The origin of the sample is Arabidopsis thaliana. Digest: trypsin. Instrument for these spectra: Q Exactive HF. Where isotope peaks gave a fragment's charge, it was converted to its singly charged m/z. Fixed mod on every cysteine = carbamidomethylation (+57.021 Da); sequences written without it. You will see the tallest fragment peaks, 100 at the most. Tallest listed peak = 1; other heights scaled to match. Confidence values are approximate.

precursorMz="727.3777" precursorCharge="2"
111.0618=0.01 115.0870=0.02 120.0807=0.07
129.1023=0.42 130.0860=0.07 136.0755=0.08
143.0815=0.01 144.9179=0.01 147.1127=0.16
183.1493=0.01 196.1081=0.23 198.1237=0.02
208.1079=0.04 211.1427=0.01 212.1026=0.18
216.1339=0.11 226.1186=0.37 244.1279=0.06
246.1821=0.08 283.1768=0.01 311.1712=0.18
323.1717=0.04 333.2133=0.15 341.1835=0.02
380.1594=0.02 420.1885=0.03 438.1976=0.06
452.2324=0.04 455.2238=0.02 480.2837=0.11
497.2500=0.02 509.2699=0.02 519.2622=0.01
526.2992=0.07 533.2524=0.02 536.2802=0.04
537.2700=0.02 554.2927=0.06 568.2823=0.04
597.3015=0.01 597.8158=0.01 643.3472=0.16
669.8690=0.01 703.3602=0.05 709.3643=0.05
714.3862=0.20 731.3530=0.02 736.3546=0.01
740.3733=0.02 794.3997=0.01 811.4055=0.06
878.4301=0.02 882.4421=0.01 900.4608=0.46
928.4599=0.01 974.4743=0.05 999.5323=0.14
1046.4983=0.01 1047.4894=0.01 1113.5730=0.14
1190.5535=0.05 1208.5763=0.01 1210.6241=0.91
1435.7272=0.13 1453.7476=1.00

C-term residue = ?
The residue is lysine (K).

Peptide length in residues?
Number of residues: 12.

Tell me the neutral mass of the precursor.
It comes to 1452.741 Da, via (m/z − 1.00728) × 2.

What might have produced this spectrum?
  [+27.9949]-SKPNVWAYFSVK (high, 85%)

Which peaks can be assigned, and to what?
ion	m/z
imm(F)	120.0807
y1-H2O	129.1023
y1-NH3	130.0860
imm(Y)	136.0755
y1	147.1127
PN internal	212.1026
a2	216.1339
b2-H2O	226.1186
b2	244.1279
y2	246.1821
PNV internal	311.1712
b3-H2O	323.1717
y3	333.2133
b3	341.1835
b4-NH3	438.1976
b4	455.2238
y4	480.2837
PNVW internal	497.2500
a5	526.2992
b5-H2O	536.2802
b5-NH3	537.2700
b5	554.2927
y10-NH3^2	597.3015
y5	643.3472
y11^2	669.8690
y6	714.3862
PNVWAY internal	731.3530
b6	740.3733
b7	811.4055
y7-H2O	882.4421
y7	900.4608
b8	974.4743
y8	999.5323
y9	1113.5730
b10-H2O	1190.5535
b10	1208.5763
y10	1210.6241
precursor	1453.7476

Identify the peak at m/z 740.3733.
The annotation at m/z 740.3733 is b6, which stands for the first 6 residues (SKPNVW), charge 1+.

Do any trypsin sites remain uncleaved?
Zero missed sites.